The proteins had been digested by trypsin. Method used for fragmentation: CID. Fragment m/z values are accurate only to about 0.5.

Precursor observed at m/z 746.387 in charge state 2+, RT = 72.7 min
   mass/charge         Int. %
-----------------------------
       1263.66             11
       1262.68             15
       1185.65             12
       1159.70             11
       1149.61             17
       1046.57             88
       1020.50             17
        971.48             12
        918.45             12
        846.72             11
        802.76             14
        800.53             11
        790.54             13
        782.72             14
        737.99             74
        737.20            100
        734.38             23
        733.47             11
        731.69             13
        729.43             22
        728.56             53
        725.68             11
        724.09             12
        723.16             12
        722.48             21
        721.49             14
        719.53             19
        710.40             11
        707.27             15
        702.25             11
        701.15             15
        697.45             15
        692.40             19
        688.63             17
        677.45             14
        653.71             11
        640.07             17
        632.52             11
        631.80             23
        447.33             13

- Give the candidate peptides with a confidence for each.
  TQIETELKEIC[Carbamidomethyl]K 99%

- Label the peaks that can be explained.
  y10(2+) at 631.80, y5 at 677.45, precursor-18(2+) at 737.20, y6 at 790.54, y8 at 1020.50, y9 at 1149.61, b10 at 1185.65, y10 at 1262.68, y10 13C at 1263.66